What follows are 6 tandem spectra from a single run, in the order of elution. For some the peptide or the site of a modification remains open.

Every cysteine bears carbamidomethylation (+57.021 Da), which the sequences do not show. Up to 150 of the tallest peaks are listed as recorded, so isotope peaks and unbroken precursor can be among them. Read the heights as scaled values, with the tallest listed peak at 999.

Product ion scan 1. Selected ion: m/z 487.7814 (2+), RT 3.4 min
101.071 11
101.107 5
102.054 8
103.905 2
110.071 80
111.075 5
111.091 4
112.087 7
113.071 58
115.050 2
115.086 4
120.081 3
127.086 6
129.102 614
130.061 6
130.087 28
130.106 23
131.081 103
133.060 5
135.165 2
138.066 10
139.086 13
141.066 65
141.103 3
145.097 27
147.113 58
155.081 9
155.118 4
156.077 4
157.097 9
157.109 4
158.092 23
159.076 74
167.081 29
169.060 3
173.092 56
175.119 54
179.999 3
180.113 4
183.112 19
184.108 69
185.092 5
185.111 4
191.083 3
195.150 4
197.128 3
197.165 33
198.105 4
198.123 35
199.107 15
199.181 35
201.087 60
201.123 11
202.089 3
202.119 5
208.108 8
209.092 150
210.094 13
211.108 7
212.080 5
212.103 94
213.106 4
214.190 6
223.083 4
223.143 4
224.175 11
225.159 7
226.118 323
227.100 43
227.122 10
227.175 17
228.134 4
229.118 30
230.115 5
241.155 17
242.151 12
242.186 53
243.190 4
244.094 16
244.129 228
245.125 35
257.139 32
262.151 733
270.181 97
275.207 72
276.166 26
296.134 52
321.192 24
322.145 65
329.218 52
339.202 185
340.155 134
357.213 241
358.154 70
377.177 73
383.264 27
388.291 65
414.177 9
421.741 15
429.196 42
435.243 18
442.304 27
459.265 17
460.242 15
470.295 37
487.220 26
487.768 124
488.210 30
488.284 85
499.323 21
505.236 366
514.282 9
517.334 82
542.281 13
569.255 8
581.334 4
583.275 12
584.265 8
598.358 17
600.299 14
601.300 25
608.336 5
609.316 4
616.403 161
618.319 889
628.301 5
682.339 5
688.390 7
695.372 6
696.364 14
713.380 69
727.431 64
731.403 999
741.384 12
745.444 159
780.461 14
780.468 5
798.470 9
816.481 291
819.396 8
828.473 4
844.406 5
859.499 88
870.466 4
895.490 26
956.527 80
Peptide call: none found
Observed mass: 973.548 Da

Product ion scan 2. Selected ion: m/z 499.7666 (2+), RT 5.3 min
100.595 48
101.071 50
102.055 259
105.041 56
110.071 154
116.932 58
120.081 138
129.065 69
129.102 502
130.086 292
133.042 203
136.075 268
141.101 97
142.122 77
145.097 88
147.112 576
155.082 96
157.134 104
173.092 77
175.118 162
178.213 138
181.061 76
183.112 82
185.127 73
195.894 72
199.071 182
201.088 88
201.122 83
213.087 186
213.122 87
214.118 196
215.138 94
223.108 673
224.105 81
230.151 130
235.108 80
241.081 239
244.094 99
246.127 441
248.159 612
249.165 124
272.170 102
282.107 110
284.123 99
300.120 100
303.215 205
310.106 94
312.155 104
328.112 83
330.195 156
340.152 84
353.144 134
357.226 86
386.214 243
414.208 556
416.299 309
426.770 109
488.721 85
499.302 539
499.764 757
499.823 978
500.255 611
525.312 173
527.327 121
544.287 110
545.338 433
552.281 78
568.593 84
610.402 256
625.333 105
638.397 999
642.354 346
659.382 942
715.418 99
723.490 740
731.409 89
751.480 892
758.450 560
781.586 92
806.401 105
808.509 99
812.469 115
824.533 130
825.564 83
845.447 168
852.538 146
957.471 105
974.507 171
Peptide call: [Gln->pyro-Glu]-QEVNELRK
Est. probability: 99%
Next best: none found
Modifications: cyclisation to pyroglutamate on the N-terminus
Molecular formula: C42H71N13O15
Calculated monoisotopic mass: 997.5193 Da
Observed mass: 997.519 Da
What each peak is:
y5	659.38
parent^2+	499.76
y1	147.11
y6	758.45
y1-18	129.10
y4	545.34
y5-17	642.35
y3	416.30
y1-17	130.09
Imm-E	102.06
b2	241.08
y2	303.22
a2	213.09
y5^2+	330.20
y4-18	527.33
a3	312.16
b3	340.15
Imm-Q	101.07

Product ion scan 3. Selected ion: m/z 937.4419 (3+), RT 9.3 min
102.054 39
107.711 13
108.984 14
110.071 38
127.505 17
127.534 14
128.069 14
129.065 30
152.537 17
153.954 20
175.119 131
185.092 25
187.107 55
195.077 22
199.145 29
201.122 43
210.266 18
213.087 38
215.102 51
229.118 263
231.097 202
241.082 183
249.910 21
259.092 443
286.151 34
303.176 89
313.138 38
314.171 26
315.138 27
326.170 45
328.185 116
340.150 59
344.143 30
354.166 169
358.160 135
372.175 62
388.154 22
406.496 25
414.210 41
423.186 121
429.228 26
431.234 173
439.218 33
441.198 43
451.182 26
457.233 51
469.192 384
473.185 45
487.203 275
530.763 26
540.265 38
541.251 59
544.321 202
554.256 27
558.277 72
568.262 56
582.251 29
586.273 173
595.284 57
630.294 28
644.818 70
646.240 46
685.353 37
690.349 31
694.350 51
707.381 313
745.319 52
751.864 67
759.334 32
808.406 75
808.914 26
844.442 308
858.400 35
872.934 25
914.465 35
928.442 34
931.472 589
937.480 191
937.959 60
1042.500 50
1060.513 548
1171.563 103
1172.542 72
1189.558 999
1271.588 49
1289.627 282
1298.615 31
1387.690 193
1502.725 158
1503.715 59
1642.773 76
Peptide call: none found
Observed mass: 2809.304 Da

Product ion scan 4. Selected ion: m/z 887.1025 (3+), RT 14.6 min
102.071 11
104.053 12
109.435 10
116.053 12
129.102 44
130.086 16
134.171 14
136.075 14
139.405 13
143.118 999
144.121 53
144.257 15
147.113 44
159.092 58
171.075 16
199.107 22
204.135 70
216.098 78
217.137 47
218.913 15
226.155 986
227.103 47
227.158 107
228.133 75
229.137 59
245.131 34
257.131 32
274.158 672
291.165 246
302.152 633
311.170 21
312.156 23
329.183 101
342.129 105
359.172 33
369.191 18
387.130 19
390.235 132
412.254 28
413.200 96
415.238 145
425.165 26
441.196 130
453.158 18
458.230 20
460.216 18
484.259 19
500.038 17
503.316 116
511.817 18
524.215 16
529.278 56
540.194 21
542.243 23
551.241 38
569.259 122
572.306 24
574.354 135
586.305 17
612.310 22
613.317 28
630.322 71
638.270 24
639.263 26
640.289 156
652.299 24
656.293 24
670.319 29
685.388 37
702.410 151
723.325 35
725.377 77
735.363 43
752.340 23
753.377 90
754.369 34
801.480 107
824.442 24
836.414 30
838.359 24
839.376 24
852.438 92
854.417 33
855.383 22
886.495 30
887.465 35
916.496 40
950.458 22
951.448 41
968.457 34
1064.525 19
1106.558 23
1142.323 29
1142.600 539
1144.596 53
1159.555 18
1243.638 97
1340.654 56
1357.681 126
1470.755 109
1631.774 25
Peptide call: none found
Observed mass: 2658.286 Da

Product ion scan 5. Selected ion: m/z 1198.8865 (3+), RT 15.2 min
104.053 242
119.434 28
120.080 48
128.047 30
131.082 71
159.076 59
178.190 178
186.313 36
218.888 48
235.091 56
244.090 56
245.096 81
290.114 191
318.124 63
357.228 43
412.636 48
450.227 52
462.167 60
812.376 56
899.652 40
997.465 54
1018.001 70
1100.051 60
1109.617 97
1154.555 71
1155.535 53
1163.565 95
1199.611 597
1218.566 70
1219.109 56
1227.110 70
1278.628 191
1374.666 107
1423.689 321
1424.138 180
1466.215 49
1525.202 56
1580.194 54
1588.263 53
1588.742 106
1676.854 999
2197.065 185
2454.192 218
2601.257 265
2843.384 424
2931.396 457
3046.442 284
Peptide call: SAMMQDSPFFQQYELDLREPALGQGSFSVCR
Est. probability: 90%
Next best: none found
Modifications: only the fixed ones
Molecular formula: C156H236N42O50S3
Calculated monoisotopic mass: 3593.6378 Da
Observed mass: 3593.638 Da
What each peak is:
y15	1676.85
y25	2931.40
y26	3046.44
Imm-M	104.05
b3	290.11
y12	1278.63
y19	2197.07
y11-18	1163.57
a2	131.08
y20-17^2+	1154.56
y21^2+	1227.11
y21-17^2+	1218.57
y2-17	318.12
int(MQDS)	462.17
b2	159.08
y7	812.38
y9	997.47
y25^2+	1466.22
Imm-F	120.08

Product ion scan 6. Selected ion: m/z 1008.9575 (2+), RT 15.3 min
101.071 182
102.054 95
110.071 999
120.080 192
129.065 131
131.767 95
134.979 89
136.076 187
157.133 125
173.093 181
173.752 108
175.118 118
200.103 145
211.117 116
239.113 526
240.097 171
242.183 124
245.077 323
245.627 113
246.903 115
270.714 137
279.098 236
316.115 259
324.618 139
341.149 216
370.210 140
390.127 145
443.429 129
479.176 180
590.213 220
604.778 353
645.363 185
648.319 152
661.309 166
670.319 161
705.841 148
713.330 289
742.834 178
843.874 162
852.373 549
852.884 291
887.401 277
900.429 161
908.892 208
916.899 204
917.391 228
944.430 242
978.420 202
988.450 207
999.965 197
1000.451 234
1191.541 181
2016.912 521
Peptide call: none found
Observed mass: 2015.900 Da

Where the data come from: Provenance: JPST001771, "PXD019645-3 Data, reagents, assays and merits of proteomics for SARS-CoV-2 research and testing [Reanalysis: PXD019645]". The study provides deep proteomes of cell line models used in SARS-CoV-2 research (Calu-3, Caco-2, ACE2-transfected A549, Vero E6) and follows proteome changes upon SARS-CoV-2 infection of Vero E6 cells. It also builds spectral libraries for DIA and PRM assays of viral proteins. Experimental condition: material: cells. The protease here was trypsin. Spectra were acquired on Orbitrap Fusion Lumos.